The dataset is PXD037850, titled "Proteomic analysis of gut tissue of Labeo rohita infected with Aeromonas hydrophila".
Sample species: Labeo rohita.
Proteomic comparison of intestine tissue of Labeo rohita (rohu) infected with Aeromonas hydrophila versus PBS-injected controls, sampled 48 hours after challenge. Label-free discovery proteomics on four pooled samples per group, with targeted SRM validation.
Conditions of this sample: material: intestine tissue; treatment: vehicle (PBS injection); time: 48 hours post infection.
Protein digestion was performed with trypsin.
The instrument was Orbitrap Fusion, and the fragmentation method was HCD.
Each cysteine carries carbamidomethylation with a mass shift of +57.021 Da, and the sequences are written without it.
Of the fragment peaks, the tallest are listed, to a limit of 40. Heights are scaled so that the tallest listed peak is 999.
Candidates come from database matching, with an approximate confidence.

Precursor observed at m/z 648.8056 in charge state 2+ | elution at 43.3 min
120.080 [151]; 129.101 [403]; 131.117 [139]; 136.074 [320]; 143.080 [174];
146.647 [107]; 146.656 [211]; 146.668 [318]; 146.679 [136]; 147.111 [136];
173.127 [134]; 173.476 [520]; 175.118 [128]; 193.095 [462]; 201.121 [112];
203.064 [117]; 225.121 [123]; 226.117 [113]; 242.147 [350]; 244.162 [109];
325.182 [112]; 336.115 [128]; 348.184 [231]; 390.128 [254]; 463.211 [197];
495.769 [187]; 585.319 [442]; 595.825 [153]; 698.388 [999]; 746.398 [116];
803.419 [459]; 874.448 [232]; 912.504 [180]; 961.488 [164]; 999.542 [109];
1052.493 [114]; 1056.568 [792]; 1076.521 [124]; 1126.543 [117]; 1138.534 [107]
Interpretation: GYDSAGVAIDGSGK
Assignment confidence: near certain, 99%
Also possible: nothing close
Elemental formula: C54H85N15O22
Precursor error: -2.1 ppm
Matched intensity: 31%
Backbone bonds with an ion: 8 of 13
Peak identities: 193.095 -> a_2; 803.419 -> y_9; 129.101 -> y_1-H2O; 136.074 -> immonium Y; 874.448 -> y_10; 348.184 -> y_4; 463.211 -> y_5; 961.488 -> y_11; 147.111 -> y_1; 336.115 -> b_3; 1076.521 -> y_12; 746.398 -> y_8